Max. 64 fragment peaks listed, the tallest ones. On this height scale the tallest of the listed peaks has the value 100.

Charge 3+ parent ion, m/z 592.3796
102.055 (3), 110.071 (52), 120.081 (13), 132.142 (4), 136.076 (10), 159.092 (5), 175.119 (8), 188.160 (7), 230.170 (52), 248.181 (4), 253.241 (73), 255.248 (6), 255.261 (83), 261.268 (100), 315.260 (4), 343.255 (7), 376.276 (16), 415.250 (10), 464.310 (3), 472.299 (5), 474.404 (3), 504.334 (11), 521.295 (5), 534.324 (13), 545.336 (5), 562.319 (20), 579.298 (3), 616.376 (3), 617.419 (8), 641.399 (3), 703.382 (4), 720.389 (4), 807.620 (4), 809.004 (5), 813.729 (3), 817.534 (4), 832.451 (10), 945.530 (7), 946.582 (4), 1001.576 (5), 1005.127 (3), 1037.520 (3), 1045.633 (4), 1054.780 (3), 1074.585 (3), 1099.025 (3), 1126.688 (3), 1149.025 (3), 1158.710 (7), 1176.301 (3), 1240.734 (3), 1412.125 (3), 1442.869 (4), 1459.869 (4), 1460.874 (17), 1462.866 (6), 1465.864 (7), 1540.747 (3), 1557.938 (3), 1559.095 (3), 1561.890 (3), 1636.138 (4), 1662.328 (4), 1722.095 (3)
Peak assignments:
- 376.276: y1
- 504.334: y2
- 617.419: y3
- 817.534: y5
- 946.582: y6
- 343.255: b1
- 472.299: b2
- 1045.633: b5
- 1158.710: b6
- 315.260: a1
- 102.055: Imm-E
- 230.170: cleaved tag
Best hit: [TMT6plex]-LEK[TMT6plex]ESILQK[TMT6plex]
Confidence: 0.90
PTMs: a TMT 6/10/11-plex tag on the N-terminus, a TMT 6/10/11-plex tag on K3 and a TMT 6/10/11-plex tag on K9
Calculated monoisotopic mass: 1774.1173 Da
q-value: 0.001
Stretches of unproven order: none

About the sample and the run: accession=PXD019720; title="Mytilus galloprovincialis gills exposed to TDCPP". Species of origin: Mytilus galloprovincialis. Sample conditions: run type: fraction series; material: gills; mixed conditions: control, solvent control (acetone) and TDCPP 10 µg/L at 7 and 28 days; extract: high pH reversed-phase peptide fraction; fraction: fraction 6. The sample was digested using trypsin. Mass spectrometer: LTQ Orbitrap Elite.